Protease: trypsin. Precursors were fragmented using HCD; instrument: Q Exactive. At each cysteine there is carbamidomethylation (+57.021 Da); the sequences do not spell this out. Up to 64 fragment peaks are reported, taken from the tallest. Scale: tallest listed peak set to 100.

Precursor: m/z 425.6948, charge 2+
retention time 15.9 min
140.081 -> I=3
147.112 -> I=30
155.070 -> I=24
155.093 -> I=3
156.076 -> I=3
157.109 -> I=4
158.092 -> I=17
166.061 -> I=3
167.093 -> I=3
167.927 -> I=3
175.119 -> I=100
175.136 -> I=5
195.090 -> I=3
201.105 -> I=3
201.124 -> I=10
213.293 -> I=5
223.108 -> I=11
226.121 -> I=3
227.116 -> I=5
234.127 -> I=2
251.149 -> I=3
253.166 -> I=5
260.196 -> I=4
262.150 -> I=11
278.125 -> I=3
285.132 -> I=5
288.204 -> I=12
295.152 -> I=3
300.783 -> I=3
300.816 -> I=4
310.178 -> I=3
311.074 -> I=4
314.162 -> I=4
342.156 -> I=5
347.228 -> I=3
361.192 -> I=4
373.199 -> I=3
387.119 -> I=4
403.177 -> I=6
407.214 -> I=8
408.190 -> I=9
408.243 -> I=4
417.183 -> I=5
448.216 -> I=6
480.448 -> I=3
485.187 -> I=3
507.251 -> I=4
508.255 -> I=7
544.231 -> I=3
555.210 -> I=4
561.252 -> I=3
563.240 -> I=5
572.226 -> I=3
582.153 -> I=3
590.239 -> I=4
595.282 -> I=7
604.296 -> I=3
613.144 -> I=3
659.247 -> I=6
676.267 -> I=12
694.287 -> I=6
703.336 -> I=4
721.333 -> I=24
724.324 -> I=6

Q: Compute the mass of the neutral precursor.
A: 849.375 Da. Working: subtract the proton mass 1.00728 from the m/z, then multiply by 2.

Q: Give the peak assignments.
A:
175.12 → y1
448.22 → y4
563.24 → y5
694.29 → y6
403.18 → b3
561.25 → b5
676.27 → b6
157.11 → y1-H2O
158.09 → y1-NH3
659.25 → b6-NH3
417.18 → precursor-NH3^2

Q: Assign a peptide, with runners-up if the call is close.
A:
1) RMDASDR (0.98)

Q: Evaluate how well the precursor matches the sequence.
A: m/z calculated: 425.6954. Resulting error: -1.5 ppm.

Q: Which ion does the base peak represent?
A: What appears at m/z 175.119 is y1, namely the last residue (R), charge 1+.